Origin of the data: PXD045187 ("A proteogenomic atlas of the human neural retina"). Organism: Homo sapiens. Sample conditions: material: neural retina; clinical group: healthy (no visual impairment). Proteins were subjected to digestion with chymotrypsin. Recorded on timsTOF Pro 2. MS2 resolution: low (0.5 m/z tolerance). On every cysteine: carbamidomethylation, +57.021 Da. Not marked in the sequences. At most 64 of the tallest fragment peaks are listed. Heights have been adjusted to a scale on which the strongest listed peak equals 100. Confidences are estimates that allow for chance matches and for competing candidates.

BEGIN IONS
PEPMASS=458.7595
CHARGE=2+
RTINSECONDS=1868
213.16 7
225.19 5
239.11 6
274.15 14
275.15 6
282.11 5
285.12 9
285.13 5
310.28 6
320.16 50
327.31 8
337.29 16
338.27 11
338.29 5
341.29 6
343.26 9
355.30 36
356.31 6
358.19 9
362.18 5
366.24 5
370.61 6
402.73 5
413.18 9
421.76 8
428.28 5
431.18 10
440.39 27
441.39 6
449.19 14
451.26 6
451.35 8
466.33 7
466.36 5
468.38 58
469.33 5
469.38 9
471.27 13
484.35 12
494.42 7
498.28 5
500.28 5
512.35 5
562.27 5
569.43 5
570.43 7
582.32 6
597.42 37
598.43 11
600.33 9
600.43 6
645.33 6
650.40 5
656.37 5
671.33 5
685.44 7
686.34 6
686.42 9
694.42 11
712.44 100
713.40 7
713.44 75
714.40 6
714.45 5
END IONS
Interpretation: KILIEDW (confidence 98%)
Theoretical neutral mass: 915.5066 Da
Error: -2.3 ppm
Share of listed intensity explained: 53%
Protein match: Glucosidase 2 subunit beta (PRKCSH, P14314)
Observed mass: 915.504 Da
Stretches of unproven order: K1-L3
Interpreted peaks:
225.19: b2-NH3
320.16: y2
327.31: a3
337.29: b3-H2O
355.30: b3
356.31: b3 isotope
431.18: y3-H2O
440.39: a4
449.19: y3
451.35: b4-NH3
468.38: b4
469.33: b4 isotope
562.27: y4
569.43: a5
597.42: b5
598.43: b5 isotope
694.42: b6-H2O
712.44: b6
713.40: b6 isotope